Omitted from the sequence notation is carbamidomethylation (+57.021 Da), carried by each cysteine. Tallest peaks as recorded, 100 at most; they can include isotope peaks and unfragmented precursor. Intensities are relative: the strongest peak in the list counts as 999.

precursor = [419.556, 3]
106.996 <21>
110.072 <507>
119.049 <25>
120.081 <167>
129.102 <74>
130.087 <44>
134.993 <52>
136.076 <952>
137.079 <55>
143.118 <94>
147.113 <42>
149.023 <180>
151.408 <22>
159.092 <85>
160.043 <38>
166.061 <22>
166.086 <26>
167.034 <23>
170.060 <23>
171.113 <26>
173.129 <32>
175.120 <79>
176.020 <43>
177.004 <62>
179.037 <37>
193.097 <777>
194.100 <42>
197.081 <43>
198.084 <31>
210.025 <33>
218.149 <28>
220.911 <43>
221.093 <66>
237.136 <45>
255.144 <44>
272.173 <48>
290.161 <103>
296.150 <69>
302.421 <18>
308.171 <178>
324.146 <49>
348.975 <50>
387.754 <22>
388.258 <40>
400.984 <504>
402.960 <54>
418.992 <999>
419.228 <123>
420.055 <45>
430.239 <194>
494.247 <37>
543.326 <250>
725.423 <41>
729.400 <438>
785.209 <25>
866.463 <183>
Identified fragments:
175.12 y1 +R
272.17 y2 +P
430.24 y4 +GT
543.33 y5 +L
729.40 y6 +W
866.46 y7 +H
221.09 b2 +GY
255.14 y2-NH3
193.10 a2
143.12 internal AV-CO
171.11 internal AV
237.14 internal VH
296.15 internal HW-CO
308.17 internal AVH
324.15 internal HW
110.07 immonium H
136.08 immonium Y
159.09 immonium W
137.08 immonium Y M+1
194.10 a2 M+1
Proposed peptide: GYAVHWLGTPR 99%
PTMs: none; Elemental formula: C59H85N17O14; Monoisotopic mass: 1255.6462 Da; Bond coverage: 7 of 10; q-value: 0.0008; Precursor neutral mass: 1255.646 Da; Residues the ladder does not order: G1-Y2, A3-V4, G8-T9

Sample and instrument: Enzymatic digestion was performed using trypsin. Mass spectrometer: Orbitrap Fusion. Charge deconvolution was applied to those fragments whose charge was readable.